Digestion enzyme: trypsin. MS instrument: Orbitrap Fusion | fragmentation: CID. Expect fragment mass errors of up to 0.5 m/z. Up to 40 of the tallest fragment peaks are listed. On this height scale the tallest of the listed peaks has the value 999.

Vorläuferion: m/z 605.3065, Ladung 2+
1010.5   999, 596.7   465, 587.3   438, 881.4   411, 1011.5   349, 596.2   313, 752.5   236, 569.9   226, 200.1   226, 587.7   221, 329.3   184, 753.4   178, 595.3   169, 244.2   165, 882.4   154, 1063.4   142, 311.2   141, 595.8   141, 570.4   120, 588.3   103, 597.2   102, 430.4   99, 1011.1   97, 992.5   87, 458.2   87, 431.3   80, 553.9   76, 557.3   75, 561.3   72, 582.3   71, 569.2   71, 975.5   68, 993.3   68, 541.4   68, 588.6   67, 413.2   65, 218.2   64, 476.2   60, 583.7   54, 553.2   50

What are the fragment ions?
y9 (1010.5), precursor-H2O++ (596.7), y8 (881.4), y7 (752.5), y10++ (569.9), b2 (200.1), b3 (329.3), y8 iso1 (882.4), b10 (1063.4), b3-H2O (311.2), a4 (430.4), b9 (992.5), b4 (458.2), b9-NH3 (975.5), b9 iso1 (993.3), y2 (218.2), y4-H2O (476.2)

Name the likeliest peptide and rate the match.
AKEEGNSYLAK
P(correct): 99%

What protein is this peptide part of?
Peptidyl-prolyl cis-trans isomerase (AB1Y20_011971, A0AB34IMU9), residues 152 to 162.

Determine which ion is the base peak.
m/z 1010.5 is labelled y9, which refers to the last 9 residues (EEGNSYLAK), charge 1+.

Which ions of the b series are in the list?
b2, b3, b4, b9 and b10.

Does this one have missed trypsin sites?
Missed cleavages: 1; C-terminal to K2.